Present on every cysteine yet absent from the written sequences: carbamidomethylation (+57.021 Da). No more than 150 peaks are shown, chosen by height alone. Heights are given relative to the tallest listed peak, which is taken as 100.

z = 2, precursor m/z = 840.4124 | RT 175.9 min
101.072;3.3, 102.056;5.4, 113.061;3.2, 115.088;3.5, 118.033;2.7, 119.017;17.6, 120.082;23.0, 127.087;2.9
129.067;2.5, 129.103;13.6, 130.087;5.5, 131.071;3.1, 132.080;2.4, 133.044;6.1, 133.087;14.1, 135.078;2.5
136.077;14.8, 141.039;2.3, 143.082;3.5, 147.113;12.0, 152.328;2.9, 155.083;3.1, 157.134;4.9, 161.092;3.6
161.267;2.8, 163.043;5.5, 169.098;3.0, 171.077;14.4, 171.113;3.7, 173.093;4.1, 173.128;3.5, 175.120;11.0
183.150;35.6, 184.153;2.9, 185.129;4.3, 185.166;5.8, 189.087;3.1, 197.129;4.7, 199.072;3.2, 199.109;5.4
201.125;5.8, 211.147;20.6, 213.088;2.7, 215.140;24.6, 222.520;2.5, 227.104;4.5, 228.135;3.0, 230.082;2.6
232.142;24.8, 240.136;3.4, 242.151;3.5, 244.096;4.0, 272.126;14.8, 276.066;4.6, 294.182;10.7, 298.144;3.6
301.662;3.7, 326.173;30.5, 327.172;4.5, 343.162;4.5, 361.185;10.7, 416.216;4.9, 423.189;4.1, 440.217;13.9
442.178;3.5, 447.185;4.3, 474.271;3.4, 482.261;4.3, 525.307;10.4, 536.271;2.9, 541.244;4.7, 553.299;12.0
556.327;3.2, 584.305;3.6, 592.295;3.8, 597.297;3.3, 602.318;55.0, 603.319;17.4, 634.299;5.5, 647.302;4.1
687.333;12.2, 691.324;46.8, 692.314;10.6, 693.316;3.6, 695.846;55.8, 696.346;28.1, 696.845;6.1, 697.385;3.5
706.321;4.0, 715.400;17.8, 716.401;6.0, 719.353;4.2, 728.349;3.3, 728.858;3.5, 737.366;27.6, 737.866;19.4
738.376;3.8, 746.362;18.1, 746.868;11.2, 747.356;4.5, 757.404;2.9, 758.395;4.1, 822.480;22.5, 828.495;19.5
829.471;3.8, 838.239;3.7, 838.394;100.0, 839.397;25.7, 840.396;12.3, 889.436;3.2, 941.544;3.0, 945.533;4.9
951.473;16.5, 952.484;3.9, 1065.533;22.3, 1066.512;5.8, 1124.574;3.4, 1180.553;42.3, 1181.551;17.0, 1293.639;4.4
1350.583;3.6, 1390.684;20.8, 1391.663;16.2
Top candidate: TSTPIN(deam)NIFGCIEGR (moderate, 65%) / TSTPINN(deam)IFGCIEGR (very low, 35%)
The site of the modification is ambiguous.
Protein: Transferrin receptor protein 2 (TFR2, Q9UP52); Measured neutral mass: 1678.810 Da
Annotation (first sequence): Imm-E 102.056 | Imm-F 120.082 | Imm-C(cam) 133.044 | a2 161.092 | b2-H2O 171.077 | int TP-CO 171.113 | y1 175.120 | int PI-CO 183.150 | int PI-CO 13C 184.153 | b2 189.087 | int TP 199.109 | int PI 211.147 | int NI 228.135 | y2 232.142 | b3-H2O 272.126 | int PIN(deam) 326.173 | int IN(deam)N 343.162 | y3 361.185 | int PIN(deam)N 440.217 | y4 474.271 | b5-H2O 482.261 | int PIN(deam)NI 553.299 | b6-H2O 597.297 | y5 634.299 | y12-NH3++ 687.333 | y6 691.324 | y12++ 695.846 | y12++ 13C 696.346 | y12++ 13C2 696.845 | y13-H2O++ 737.366 | y13-H2O++ 13C 737.866 | y13++ 746.362 | y13++ 13C 746.868 | y7 838.394 | y7 13C 839.397 | y7 13C2 840.396 | y8 951.473 | y8 13C 952.484 | y9 1065.533 | y10 1180.553 | y10 13C 1181.551 | y11 1293.639 | y12 1390.684

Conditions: The analysed material came from Homo sapiens. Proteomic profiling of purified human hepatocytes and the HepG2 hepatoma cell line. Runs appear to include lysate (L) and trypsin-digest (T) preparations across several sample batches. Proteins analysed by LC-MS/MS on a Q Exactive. Sample conditions: method: Q Exactive, LC-MS/MS. Cleaved with trypsin. Peptides were fragmented with HCD.